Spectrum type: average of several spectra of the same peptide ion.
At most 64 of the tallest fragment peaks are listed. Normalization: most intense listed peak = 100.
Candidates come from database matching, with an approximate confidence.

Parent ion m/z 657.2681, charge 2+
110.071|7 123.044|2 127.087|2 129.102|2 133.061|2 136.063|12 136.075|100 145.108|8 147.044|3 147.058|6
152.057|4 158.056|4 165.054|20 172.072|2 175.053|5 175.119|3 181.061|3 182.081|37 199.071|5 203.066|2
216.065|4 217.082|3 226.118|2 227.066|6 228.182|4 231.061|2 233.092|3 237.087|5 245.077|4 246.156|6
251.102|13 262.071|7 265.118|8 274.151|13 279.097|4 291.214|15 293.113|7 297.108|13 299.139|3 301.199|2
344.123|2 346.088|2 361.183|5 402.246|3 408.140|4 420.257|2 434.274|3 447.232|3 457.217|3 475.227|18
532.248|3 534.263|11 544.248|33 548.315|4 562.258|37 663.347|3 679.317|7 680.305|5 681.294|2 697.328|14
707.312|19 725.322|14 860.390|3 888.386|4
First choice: [iTRAQ4plex]-ESNSYYEDY
P(correct): 99%
Close rivals: none
Molecular formula: C55[13C]3H76N11[15N]O23 | Theoretical neutral mass: 1312.5217 Da | Explained intensity: 71% | Bond coverage: 8 of 8 | From protein: Probable DNA-directed RNA polymerase II subunit RPB11 (PF13_0023, Q8IER7) | Protein's organism: Plasmodium falciparum | Stretches of unproven order: none
Fragment matches: 136.075 [imm Y], 145.108 [tag ion], 182.081 [y(1)], 217.082 [int(ED-CO)], 227.066 [int(ED-H2O)], 233.092 [int(SY-H2O)], 245.077 [int(ED)], 246.156 [a(1)], 251.102 [int(SY)], 265.118 [int(YE-CO)], 274.151 [b(1)], 279.097 [y(2)-H2O], 293.113 [int(YE)], 297.108 [y(2)], 361.183 [b(2)], 408.140 [y(3)-H2O], 447.232 [a(3)], 457.217 [b(3)-H2O], 475.227 [b(3)], 534.263 [a(4)], 544.248 [b(4)-H2O], 562.258 [b(4)], 697.328 [a(5)], 707.312 [b(5)-H2O], 725.322 [b(5)], 860.390 [a(6)], 888.386 [b(6)]

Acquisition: Sample origin: Plasmodium falciparum. Peptides were fragmented with HCD.